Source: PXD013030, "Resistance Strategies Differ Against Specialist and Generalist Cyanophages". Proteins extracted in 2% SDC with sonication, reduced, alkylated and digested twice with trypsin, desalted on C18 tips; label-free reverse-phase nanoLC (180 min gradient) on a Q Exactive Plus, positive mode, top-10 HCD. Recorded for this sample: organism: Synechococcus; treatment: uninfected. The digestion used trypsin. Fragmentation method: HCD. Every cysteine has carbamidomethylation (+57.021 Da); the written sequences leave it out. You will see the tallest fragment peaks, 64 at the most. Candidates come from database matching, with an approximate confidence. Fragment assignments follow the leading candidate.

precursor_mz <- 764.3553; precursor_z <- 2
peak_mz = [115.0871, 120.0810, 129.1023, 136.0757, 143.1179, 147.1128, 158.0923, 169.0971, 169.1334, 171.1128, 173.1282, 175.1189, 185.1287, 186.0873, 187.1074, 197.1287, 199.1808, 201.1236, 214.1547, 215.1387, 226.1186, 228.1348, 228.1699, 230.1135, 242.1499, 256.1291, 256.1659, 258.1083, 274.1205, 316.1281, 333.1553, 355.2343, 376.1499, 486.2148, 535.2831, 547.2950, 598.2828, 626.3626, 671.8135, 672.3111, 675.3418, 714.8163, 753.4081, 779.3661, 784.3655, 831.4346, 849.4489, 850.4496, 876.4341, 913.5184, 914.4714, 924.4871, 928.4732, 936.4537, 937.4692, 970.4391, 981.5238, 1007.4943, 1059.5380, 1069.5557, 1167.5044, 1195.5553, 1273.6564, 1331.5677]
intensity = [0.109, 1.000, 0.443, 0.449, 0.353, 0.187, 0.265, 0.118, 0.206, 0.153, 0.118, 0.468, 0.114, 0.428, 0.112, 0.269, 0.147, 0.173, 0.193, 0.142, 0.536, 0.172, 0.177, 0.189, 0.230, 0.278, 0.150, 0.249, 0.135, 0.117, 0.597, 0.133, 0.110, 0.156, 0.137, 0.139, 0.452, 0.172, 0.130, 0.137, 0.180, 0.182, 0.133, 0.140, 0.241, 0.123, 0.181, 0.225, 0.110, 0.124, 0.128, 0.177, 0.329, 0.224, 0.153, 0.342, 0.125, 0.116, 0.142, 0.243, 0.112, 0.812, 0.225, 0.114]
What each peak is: y1 = 147.1128; y7 = 784.3655; y8 = 970.4391; y10 = 1195.5553; y10(2+) = 598.2828; y11(2+) = 671.8135; b2 = 186.0873; b3 = 333.1553; y1-H2O = 129.1023; b3-NH3 = 316.1281; a2 = 158.0923; imm(F) = 120.0810; imm(Y) = 136.0757; y11(2+) M+1 = 672.3111
What it could be: {"NAFPQWGAYCVSK": 0.90}
Chemical formula: C70H98N18O19S | Monoisotopic mass: 1526.6976 Da | Error: -1.0 ppm | Residues whose order the peaks leave open: N1-A2, P4-Q5, G7-S12